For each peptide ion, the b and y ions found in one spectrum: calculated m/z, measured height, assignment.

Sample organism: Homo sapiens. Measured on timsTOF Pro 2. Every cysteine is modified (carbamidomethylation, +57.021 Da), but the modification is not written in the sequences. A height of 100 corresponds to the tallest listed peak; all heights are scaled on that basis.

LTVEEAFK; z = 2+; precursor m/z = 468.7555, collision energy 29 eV
294.181 59 y2
365.218 42 y3
494.261 100 y4
623.304 73 y5
722.372 91 y6
823.420 88 y7

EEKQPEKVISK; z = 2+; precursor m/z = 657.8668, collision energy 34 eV
259.092 79 b2
347.229 55 y3
446.297 50 y4
612.299 58 b5
741.341 66 b6
869.436 32 b7
968.505 36 b8
1056.641 100 y9
1168.621 44 b10
1185.684 42 y10

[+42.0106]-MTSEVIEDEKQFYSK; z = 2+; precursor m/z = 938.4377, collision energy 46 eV
491.181 56 b4
544.277 94 y4
590.249 100 b5
703.333 50 b6
800.430 37 y6
929.473 72 y7
1044.500 56 y8
1173.542 83 y9
1286.626 29 y10
1332.599 37 b11

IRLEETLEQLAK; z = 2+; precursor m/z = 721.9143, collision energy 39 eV
218.150 100 y2
512.319 32 b4
641.362 66 b5
742.409 35 b6
984.536 44 b8
1112.595 44 b9
1173.636 33 y10
1225.679 30 b10
1296.716 53 b11

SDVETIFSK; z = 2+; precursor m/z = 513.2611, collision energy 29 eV
234.145 37 y2
381.213 22 y3
494.297 41 y4
595.345 100 y5
724.388 94 y6
823.456 48 y7
938.483 34 y8

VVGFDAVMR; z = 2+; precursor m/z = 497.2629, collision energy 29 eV
256.166 51 b3
306.159 43 y2
476.265 63 y4
591.292 62 y5
738.360 42 y6
795.382 100 y7
894.450 66 y8

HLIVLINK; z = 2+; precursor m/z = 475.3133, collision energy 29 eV
251.150 40 b2
261.156 48 y2
364.234 23 b3
374.240 81 y3
463.303 53 b4
487.324 44 y4
576.387 100 b5
586.392 67 y5
689.471 59 b6
699.476 60 y6
803.514 13 b7
812.560 64 y7

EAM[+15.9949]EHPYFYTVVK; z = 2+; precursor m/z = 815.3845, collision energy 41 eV
446.297 55 y4
477.165 19 b4
614.224 39 b5
1016.545 52 y8
1021.408 33 b8
1153.604 52 y9
1184.472 44 b9
1282.647 46 y10
1285.519 100 b10
1483.656 73 b12

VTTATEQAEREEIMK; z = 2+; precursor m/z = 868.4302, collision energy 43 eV
278.153 36 y2
391.237 53 y3
520.280 42 y4
603.298 100 b6
1005.503 84 y8
1087.538 52 b10
1345.623 37 b12
1363.652 25 y11
1458.707 39 b13

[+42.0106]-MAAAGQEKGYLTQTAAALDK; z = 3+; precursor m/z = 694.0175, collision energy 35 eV
387.170 84 b4
690.380 55 y13++
847.441 61 y16++
882.960 88 y17++
918.479 100 y18++
918.489 77 y9

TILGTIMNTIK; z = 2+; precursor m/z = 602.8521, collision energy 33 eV
328.223 45 b3
606.328 100 y5
719.412 25 y6
820.460 55 y7
877.481 59 y8
990.565 50 y9